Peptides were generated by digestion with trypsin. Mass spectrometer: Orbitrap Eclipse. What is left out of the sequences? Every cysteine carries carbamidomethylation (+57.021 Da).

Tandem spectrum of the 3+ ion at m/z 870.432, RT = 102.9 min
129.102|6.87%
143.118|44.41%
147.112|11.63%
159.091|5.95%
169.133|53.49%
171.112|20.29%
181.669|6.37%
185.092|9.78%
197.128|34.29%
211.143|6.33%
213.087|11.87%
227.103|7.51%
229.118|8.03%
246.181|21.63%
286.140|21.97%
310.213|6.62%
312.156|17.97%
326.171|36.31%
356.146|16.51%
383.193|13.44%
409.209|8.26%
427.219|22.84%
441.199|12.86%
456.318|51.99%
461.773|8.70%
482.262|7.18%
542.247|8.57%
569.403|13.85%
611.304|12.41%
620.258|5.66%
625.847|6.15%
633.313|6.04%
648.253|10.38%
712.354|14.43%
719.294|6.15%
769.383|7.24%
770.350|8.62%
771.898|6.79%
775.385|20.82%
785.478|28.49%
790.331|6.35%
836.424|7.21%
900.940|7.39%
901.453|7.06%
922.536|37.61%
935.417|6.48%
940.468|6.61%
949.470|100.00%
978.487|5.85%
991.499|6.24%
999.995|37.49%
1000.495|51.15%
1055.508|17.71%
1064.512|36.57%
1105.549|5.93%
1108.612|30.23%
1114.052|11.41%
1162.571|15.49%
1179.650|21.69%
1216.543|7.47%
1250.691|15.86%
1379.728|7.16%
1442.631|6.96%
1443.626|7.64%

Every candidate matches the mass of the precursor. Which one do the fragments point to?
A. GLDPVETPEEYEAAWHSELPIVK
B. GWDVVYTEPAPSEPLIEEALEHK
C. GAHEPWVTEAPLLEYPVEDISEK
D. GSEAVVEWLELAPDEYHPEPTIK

Candidate A. b and y ions with a match: 26 for A, 1 for B, 1 for C and 1 for D.

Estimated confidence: confident, 99%
Peak assignments:
ion	m/z
y16 2+	949.470
int PV-CO	169.133
y4	456.318
y17 2+ M+1	1000.495
a2	143.118
y8	922.536
y17 2+	999.995
y18 2+	1064.512
int LDP	326.171
int PV	197.128
y9	1108.612
y7	785.478
int PVET	427.219
b3	286.140
y10	1179.650
y2	246.181
y20 3+	775.385
b2	171.112
int DPV	312.156
y18-H2O 2+	1055.508
int PEE	356.146
y11	1250.691
y20 2+	1162.571
b7	712.354
y5	569.403
b4	383.193
int DPVE	441.199
b6	611.304
int DP	213.087
y1	147.112
y19 2+	1114.052
int PEEYE	648.253
int DP-CO	185.092
y8 2+	461.773
int LD	229.118
int PE	227.103
y15 2+	900.940
y14 2+	836.424
b5	482.262
y12	1379.728
y1-H2O	129.102
y13 2+	771.898
int PIV	310.213
y16-H2O 2+	940.468
int LP	211.143
int PEEYEA	719.294
y11 2+	625.847
Imm-W	159.091